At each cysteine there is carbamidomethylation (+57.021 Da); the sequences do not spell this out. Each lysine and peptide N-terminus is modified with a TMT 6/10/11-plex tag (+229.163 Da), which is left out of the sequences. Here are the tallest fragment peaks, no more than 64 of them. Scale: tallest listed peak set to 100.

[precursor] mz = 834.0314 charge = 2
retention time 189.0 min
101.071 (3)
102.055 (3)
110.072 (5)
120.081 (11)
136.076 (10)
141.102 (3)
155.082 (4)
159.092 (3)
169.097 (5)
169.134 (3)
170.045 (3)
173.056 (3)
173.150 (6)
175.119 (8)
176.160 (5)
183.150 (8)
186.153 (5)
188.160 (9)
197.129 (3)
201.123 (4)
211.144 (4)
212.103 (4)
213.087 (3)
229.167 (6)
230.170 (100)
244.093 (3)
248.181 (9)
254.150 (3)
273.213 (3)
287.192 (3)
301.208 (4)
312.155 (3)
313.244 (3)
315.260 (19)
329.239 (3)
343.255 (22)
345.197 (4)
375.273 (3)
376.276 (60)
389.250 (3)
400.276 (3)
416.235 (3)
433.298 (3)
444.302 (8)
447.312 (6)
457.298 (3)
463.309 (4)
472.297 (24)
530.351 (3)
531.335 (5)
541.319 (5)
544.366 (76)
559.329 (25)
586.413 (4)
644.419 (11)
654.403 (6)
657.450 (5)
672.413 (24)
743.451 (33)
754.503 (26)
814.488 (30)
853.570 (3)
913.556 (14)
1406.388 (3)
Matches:
* IESLAAVPLPAK (0.99)
Elemental formula: C72[13C]8H137N15[15N]2O20; Mass error: +2.9 ppm; Bonds covered: 11 of 11; Organism: Emiliania huxleyi; Observed mass: 1666.048 Da; Order not fixed by the main ion series: none
Ion assignments: immonium E = 102.055 | int PA-28 = 141.102 | int PA = 169.097 | int VP-28 = 169.134 | int PL-28 = 183.150 | int VP = 197.129 | int SL = 201.123 | int PL = 211.144 | whole tag = 230.170 | a1 = 315.260 | b1 = 343.255 | y1 = 376.276 | a2 = 444.302 | y2 = 447.312 | b2 = 472.297 | a3 = 531.335 | b3-18 = 541.319 | y3 = 544.366 | b3 = 559.329 | a4 = 644.419 | b4-18 = 654.403 | y4 = 657.450 | b4 = 672.413 | b5 = 743.451 | y5 = 754.503 | b6 = 814.488 | y6 = 853.570 | b7 = 913.556

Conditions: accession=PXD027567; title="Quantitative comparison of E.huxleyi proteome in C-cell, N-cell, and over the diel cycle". Sample from Emiliania huxleyi. Proteins were cut into peptides with trypsin. Note that the data were acquired on Q Exactive HF with HCD fragmentation.